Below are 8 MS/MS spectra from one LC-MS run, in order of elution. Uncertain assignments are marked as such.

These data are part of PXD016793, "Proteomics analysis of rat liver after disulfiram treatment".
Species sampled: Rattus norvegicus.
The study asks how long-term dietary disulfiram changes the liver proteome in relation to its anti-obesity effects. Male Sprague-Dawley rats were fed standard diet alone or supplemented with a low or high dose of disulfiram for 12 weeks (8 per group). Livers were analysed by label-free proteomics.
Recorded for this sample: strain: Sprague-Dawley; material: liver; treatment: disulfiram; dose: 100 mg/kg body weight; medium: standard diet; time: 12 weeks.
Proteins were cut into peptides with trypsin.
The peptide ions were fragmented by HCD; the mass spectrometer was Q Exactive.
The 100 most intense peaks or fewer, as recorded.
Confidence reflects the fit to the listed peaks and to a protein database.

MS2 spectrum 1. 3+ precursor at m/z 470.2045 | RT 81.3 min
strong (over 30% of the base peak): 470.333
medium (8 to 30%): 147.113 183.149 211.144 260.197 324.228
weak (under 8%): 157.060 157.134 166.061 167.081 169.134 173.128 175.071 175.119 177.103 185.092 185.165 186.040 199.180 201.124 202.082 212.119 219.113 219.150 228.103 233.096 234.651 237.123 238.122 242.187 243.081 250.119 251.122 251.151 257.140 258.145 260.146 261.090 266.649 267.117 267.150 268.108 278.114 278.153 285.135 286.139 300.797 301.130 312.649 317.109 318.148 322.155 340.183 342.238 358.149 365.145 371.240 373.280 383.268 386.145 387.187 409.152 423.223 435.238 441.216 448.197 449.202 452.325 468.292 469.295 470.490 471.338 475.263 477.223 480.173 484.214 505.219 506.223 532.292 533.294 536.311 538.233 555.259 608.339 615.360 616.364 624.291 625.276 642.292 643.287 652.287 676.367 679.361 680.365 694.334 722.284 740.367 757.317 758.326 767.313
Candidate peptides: {"FHYGFN[Deamidated]SNYMK": "99%"}
Chemical formula: C66H85N15O18S | Mass error: -0.1 ppm | Protein's organism: Rattus norvegicus | Order taken from the database: F1-H2
Fragment ions: y1 at 147.113; a2 at 257.140; y2 at 278.153; b2 at 285.135; b2 iso1 at 286.139; y3 at 441.216; b3 at 448.197; b3 iso1 at 449.202; a4 at 477.223; b4 at 505.219; b4 iso1 at 506.223; y4-17 at 538.233; y4 at 555.259; a5 at 624.291; y5 at 642.292; b5 at 652.287; y6 at 757.317; y6 iso1 at 758.326; b6 at 767.313

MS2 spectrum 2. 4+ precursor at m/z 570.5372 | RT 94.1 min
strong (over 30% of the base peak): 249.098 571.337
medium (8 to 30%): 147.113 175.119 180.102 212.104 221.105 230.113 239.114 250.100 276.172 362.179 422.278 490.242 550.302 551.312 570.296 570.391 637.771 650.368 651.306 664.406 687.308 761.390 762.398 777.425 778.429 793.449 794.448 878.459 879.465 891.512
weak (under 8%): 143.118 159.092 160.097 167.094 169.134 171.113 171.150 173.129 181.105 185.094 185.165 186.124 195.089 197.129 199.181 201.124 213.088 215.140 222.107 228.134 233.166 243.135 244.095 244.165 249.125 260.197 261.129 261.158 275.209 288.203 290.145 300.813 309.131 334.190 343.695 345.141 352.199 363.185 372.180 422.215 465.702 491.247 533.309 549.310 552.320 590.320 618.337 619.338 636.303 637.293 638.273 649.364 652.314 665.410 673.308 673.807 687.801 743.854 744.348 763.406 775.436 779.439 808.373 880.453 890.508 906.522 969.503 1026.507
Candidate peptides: {"TQDPAKAPNTPDVLEIEFKK plus a calcium ion in place of two protons (+37.947 Da), site not determined": "90%"}
Protein's organism: Rattus norvegicus
Fragment ions: y1 at 147.113; b2-18 at 212.104; b2-17 at 213.088; b2 at 230.113; y2 at 275.209; b3 at 345.141; internal-EIE at 372.180; y3 at 422.278; y4-18 at 533.309; y4 at 551.312; y4 iso1 at 552.320; b12^2 at 637.771; b12^2 iso1 at 638.273; y5 at 664.406; y5 iso1 at 665.410; b13^2 at 687.308; b14^2 at 743.854; y6-18 at 775.436; y6 at 793.449; y6 iso1 at 794.448; b15^2 at 808.373; y7 at 906.522

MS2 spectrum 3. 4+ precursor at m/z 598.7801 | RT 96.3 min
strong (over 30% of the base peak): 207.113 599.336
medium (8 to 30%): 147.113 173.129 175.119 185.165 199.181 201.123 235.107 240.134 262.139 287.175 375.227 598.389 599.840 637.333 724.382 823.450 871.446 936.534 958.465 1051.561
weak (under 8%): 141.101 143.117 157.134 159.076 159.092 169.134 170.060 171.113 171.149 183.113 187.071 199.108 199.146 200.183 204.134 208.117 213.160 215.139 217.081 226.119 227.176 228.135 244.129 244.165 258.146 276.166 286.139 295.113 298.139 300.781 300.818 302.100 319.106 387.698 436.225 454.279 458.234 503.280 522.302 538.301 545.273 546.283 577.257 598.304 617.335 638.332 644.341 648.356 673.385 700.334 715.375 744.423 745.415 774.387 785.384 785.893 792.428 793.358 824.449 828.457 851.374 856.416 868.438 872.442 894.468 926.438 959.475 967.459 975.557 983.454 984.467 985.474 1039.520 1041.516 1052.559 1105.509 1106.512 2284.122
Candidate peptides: {"YASIEKN[Deamidated]GEFFM[Oxidation]SPHDFVTR": "85%", "YASIEKNGEFFM[Oxidation]SPHDFVTR via the M+1 peak": "5%"}
A deamidated peptide is hard to tell from a heavier isotope of the unmodified one.
Chemical formula: C108H154N26O34S | Mass error: +3.0 ppm | Protein's organism: Rattus norvegicus | Order taken from the database: Y1-A2, S3-N7, G8-E9, F17-V18
Fragment ions under the best match: y1 at 175.119; a2 at 207.113; a2 iso1 at 208.117; b2 at 235.107; y2 at 276.166; internal-N[Deamidated]GE at 302.100; y6^2 at 387.698; y7^2 at 436.225; y4 at 522.302; y5 at 637.333; y5 iso1 at 638.332; y11^2 at 700.334; y6 at 774.387; y13^2 at 793.358; y7 at 871.446; y7 iso1 at 872.442; y8 at 958.465; y8 iso1 at 959.475; y9-64 at 1041.516; y9 at 1105.509; y19-17^2 at 1106.512

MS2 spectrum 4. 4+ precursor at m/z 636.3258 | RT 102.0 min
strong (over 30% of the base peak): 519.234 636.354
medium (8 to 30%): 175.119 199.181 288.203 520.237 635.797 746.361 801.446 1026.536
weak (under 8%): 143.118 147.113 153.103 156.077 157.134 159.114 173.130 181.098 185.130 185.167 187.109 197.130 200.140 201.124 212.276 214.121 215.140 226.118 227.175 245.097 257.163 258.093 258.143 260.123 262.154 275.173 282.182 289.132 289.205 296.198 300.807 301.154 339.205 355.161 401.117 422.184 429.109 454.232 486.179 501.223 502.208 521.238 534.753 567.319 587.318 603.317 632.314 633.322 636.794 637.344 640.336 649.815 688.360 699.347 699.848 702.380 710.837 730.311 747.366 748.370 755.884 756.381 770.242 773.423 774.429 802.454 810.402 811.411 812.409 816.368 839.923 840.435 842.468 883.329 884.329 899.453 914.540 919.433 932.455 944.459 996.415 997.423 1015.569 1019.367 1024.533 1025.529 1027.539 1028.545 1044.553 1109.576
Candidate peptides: {"KC[Carbamidomethyl]PDSDLKPQEVLVSVNIPC[Carbamidomethyl]SR via the M+1 peak": "99%"}
Chemical formula: C107H181N31O36S2 | Protein's organism: Rattus norvegicus | Order taken from the database: K1-C2, P3-L7, P9-E11, S15-V16
Fragment ions: y1 at 175.119; y4^2 at 260.123; y2 at 262.154; b2 at 289.132; internal-SVN at 301.154; internal-PQE at 355.161; y3 at 422.184; internal-PQEV at 454.232; y4-18 at 501.223; y4-17 at 502.208; y4 at 519.234; y4 iso1 at 520.237; y4 iso2 at 521.238; internal-PQEVL at 567.319; y5 at 632.314; y5 iso1 at 633.322; b11^2 at 649.815; b12^2 at 699.347; b12^2 iso1 at 699.848; y6 at 746.361; y6 iso1 at 747.366; y6 iso2 at 748.370; b13^2 at 755.884; b13^2 iso1 at 756.381; b7 at 816.368; b15-18^2 at 839.923; b15-17^2 at 840.435; y8 at 932.455; b8 at 944.459

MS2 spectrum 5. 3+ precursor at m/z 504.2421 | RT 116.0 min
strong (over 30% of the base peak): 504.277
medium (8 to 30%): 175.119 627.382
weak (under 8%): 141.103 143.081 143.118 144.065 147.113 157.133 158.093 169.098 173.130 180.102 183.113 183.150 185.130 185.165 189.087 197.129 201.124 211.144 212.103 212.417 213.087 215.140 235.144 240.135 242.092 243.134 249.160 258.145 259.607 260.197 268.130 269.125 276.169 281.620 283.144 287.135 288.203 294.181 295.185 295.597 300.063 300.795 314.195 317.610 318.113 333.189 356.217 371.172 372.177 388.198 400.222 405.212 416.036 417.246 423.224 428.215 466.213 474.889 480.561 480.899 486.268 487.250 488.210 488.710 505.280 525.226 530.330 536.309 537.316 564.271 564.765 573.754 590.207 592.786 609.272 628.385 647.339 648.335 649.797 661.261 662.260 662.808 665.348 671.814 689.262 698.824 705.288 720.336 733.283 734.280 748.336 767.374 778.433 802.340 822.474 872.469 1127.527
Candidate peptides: {"APNTPDVLEIEFK and a calcium ion in place of two protons (+37.947 Da), position not fixed by the fragments": "90%"}
Protein's organism: Rattus norvegicus
Fragment ions: a2 at 141.103; y1 at 147.113; b2 at 169.098; y2-18 at 276.169; b3 at 283.144; y2 at 294.181; y2 iso1 at 295.185; internal-LEI at 356.217; internal-EIE at 372.177; y3-18 at 405.212; y3 at 423.224; y12^3 at 480.561; y12^3 iso1 at 480.899; y4 at 536.309; y4 iso1 at 537.316; y9^2 at 564.271; y5-18 at 647.339; y5-17 at 648.335; y11-18^2 at 662.808; y5 at 665.348; y11^2 at 671.814; a7 at 705.288; y12^2 at 720.336; b7 at 733.283; b7 iso1 at 734.280; y6 at 778.433; y9 at 1127.527

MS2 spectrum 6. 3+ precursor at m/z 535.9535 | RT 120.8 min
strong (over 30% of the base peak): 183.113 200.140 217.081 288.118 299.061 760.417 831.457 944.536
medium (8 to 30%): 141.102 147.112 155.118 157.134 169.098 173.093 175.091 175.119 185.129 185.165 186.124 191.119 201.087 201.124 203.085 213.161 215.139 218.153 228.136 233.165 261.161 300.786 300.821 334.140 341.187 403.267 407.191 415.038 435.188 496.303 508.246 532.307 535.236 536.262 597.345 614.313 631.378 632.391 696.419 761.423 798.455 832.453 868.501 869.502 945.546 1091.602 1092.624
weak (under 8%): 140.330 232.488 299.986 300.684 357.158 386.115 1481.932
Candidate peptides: {"NLTDAFLAEVEK[Carbamidomethyl]AK": "75%"}
Fragment ions: y1 at 147.112; a2 at 200.140; y2-17 at 201.124; y2 at 218.153; b2 at 228.136; internal-TDA at 288.118; internal-DAF at 334.140; y3 at 403.267; internal-TDAF at 435.188; y4 at 532.307; y5 at 631.378; y6 at 760.417; y6 iso1 at 761.423; y7 at 831.457; y8 at 944.536; y8 iso1 at 945.546; y9 at 1091.602

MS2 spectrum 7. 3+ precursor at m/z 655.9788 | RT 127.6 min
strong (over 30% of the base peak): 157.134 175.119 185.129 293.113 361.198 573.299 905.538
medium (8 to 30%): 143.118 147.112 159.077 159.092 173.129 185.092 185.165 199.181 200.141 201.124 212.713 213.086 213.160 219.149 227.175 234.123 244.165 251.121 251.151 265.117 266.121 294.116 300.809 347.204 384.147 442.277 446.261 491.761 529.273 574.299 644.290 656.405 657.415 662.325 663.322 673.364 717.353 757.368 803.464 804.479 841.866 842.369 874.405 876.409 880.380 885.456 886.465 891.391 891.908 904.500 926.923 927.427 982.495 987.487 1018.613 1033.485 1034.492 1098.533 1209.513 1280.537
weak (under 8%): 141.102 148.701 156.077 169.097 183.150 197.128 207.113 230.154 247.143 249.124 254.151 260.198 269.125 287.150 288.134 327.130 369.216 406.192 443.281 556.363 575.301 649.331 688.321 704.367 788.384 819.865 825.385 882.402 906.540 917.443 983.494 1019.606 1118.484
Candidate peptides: {"IAVGSDADIVIWDPEATR with a calcium ion in place of two protons (+37.947 Da); the site is not settled": "90%"}
Protein's organism: Rattus norvegicus
Fragment ions: a2 at 157.134; imm. W at 159.092; y1 at 175.119; b2 at 185.129; y5^2 at 287.150; y3 at 347.204; y5 at 573.299; y5 iso1 at 574.299; y5 iso2 at 575.301; y11-17^2 at 649.331; y6 at 688.321; y15^2 at 841.866; y15^2 iso1 at 842.369; y7 at 874.405; b9 at 880.380; y16-18^2 at 882.402; y16^2 at 891.391; y17^2 at 926.923; y17^2 iso1 at 927.427; y8 at 987.487

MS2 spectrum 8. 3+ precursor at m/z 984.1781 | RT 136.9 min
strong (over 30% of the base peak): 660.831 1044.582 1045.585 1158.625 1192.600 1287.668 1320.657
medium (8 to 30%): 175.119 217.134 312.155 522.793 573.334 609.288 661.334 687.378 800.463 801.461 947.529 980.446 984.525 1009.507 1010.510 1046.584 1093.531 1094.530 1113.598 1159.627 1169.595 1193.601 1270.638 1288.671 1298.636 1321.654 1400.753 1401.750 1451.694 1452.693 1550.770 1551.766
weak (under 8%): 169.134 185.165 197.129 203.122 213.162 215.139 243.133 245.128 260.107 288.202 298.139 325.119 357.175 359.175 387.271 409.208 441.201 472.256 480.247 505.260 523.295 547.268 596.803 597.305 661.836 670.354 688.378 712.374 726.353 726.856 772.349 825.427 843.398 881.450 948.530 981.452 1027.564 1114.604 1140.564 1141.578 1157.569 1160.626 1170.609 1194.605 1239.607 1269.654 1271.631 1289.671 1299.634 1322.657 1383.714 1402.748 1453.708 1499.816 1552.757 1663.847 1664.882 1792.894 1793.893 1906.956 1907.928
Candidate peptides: {"[Delta:H(2)C(2)]-LGDPAEYAHLVQMVIENPFLNGEVIR": "75%"}
Fragment ions: a2 at 169.134; y1 at 175.119; b2 at 197.129; internal-IE-28 at 215.139; internal-PF-28 at 217.134; internal-IE at 243.133; internal-PF at 245.128; internal-QM at 260.107; y2 at 288.202; internal-PAE at 298.139; b3 at 312.155; internal-IEN at 357.175; internal-VQM at 359.175; y3 at 387.271; b4 at 409.208; internal-LVQM at 472.256; b5 at 480.247; y9^2 at 522.793; y9^2 iso1 at 523.295; b10^2 at 547.268; y5 at 573.334; b11^2 at 596.803; b11^2 iso1 at 597.305; b6 at 609.288; b12^2 at 660.831; b12^2 iso1 at 661.334; b12^2 iso2 at 661.836; y6-17 at 670.354; y6 at 687.378; y6 iso1 at 688.378; b13^2 at 726.353; b13^2 iso1 at 726.856; b7 at 772.349; y7 at 800.463; y7 iso1 at 801.461; y8 at 947.529; y8 iso1 at 948.530; b9 at 980.446; b9 iso1 at 981.452; y9-17 at 1027.564; y9 at 1044.582; y9 iso1 at 1045.585; y9 iso2 at 1046.584; b10 at 1093.531; b10 iso1 at 1094.530; y10 at 1158.625; y10 iso1 at 1159.627; y10 iso2 at 1160.626; b11 at 1192.600; b11 iso1 at 1193.601; b11 iso2 at 1194.605; y11-18 at 1269.654; y11-17 at 1270.638; y11-17 iso1 at 1271.631; y11 at 1287.668; y11 iso1 at 1288.671; y11 iso2 at 1289.671; b12 at 1320.657; b12 iso1 at 1321.654; b12 iso2 at 1322.657; y12-17 at 1383.714; y12 at 1400.753; y12 iso1 at 1401.750; y12 iso2 at 1402.748; b13 at 1451.694; b13 iso1 at 1452.693; b13 iso2 at 1453.708; y13 at 1499.816; b14 at 1550.770; b14 iso1 at 1551.766; b14 iso2 at 1552.757; b15 at 1663.847; b16 at 1792.894; b16 iso1 at 1793.893